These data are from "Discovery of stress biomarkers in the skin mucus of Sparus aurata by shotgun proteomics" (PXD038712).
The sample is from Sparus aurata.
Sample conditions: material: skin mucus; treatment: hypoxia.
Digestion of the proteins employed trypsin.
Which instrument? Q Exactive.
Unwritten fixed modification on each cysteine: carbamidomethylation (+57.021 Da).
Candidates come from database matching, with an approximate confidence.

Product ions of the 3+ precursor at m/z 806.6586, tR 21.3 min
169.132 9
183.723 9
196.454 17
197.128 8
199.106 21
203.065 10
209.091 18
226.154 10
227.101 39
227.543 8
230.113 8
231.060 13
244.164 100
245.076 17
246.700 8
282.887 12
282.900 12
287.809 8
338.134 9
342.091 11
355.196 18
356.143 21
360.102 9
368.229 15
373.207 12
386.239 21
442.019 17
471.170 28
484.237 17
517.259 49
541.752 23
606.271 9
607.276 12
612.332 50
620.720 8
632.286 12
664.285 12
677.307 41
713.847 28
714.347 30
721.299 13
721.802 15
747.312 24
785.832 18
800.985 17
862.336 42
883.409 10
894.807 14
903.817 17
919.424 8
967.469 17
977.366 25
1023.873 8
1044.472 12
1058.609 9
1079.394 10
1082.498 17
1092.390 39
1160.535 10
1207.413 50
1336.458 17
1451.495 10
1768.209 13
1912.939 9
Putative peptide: KKEPEPEEDEDDDDDDGSEPK (99%)
PTMs: none; Monoisotopic mass: 2416.9514 Da; Precursor mass error: +1.1 ppm; Backbone bonds with an ion: 14 of 20; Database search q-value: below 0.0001; Organism: Sparus aurata
Annotation:
199.106 → EP-CO internal
203.065 → DD-CO internal
209.091 → EP-H2O internal
226.154 → y2-H2O
227.101 → EP internal
231.060 → DD internal
244.164 → y2
245.076 → ED internal
338.134 → EPE-H2O internal
342.091 → DED-H2O internal
355.196 → b6²⁺
356.143 → EPE internal
360.102 → DED internal
368.229 → b3-H2O
373.207 → y3
386.239 → b3
471.170 → PEED internal
484.237 → b8²⁺
517.259 → y5
541.752 → b9²⁺
606.271 → b10²⁺
612.332 → b5
632.286 → y6
721.299 → b12²⁺
721.802 → b12²⁺+i
747.312 → y7
800.985 → prec-NH3³⁺
862.336 → y8
894.807 → y16-H2O²⁺
903.817 → y16²⁺
967.469 → b8
977.366 → y9
1079.394 → b19-NH3²⁺
1082.498 → b9
1092.390 → y10
1207.413 → y11
1336.458 → y12
1451.495 → y13